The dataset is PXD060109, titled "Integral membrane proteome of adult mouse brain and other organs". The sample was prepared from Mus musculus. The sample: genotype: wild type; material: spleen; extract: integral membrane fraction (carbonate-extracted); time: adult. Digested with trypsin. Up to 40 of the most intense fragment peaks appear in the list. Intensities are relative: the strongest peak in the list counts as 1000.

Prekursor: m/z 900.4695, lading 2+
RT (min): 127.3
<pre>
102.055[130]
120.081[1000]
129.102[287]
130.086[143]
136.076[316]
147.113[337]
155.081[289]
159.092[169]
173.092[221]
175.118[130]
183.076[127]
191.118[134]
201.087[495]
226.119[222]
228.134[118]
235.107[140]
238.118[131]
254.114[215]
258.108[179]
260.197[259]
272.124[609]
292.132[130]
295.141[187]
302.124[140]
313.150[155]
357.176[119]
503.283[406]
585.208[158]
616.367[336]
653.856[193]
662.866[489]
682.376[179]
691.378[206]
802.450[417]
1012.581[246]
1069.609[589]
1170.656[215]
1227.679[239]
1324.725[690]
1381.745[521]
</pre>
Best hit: EAAFGPGTGPIWLNEIK, probability 99%
Chemical formula: C84H126N20O24; Calculated monoisotopic mass: 1798.9254 Da; Precursor error: -0.5 ppm; Share of listed intensity explained: 83%; Backbone bonds with an ion: 13 of 16; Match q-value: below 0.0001; Source protein: Scavenger receptor cysteine-rich type 1 protein M130 (Cd163, Q2VLH6); Position in protein: 982-998; Taxon: Mus musculus
Assignments:
<pre>
102.055[130] [a1]
120.081[1000] [F immonium]
129.102[287] [y1-H2O]
130.086[143] [y1-NH3]
136.076[316] [n/a]
147.113[337] [y1]
155.081[289] [GP internal]
159.092[169] [W immonium]
173.092[221] [a2]
175.118[130] [n/a]
183.076[127] [b2-H2O]
191.118[134] [n/a]
201.087[495] [b2]
226.119[222] [n/a]
228.134[118] [LN internal]
235.107[140] [n/a]
238.118[131] [n/a]
254.114[215] [b3-H2O]
258.108[179] [n/a]
260.197[259] [y2]
272.124[609] [b3]
292.132[130] [n/a]
295.141[187] [n/a]
302.124[140] [n/a]
313.150[155] [GPGT internal]
357.176[119] [LNE internal]
503.283[406] [y4]
585.208[158] [n/a]
616.367[336] [y5]
653.856[193] [y12-H2O++]
662.866[489] [y12++]
682.376[179] [y13-H2O++]
691.378[206] [y13++]
802.450[417] [y6]
1012.581[246] [y8]
1069.609[589] [y9]
1170.656[215] [y10]
1227.679[239] [y11]
1324.725[690] [y12]
1381.745[521] [y13]
</pre>